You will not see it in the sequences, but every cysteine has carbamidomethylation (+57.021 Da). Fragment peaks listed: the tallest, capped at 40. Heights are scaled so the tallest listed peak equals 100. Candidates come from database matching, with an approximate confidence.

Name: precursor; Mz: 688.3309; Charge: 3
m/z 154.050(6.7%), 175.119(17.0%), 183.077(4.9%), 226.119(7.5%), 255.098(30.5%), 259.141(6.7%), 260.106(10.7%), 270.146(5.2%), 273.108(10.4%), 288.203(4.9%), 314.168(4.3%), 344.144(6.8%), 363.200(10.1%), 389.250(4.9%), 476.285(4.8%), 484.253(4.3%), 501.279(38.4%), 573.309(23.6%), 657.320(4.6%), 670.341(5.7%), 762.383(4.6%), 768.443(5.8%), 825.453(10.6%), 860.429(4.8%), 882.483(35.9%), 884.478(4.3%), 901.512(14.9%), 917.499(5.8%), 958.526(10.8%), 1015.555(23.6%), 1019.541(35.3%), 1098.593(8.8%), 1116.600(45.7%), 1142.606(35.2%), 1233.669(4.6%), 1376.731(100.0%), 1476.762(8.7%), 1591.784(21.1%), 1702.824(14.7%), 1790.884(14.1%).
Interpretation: (+42.01)-TEAQDNETLHGGPAVPQTR, probability 0.99
Molecular formula: C85H135N27O33
Intensity explained: 45%
Backbone bonds with an ion: 11 of 18
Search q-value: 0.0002
Protein match: Arginine repressor (argR, A0ABY3ZCD3)
Protein positions: 2-20
Species: Streptomyces rimosus
What each peak is: y1 175.12; internal PQ 226.12; b2-H2O 255.10; y2-NH3 259.14; b2 273.11; b3 344.14; y4-NH3 484.25; y4 501.28; y7 768.44; y8 825.45; y16++ 860.43; y9 882.48; y10 1019.54; y12 1233.67; y14 1476.76; y15 1591.78; y16-NH3 1702.82; y17 1790.88

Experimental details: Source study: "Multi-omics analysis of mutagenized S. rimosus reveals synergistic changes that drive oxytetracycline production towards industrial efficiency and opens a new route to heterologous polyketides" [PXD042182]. The sample comes from Streptomyces rimosus subsp. rimosus. Glass-bead lysis in ammonium bicarbonate, trifluoroethanol, DTT/iodoacetamide, trypsin digestion, SepPak cleanup; nanoLC C18 67 min gradient on Q Exactive Plus, data-dependent top 10 HCD; MaxQuant label-free quantification. Recorded for this sample: material: cells. The proteins underwent trypsin digestion. Fragments with a clear isotope pattern were recalculated as singly charged ions.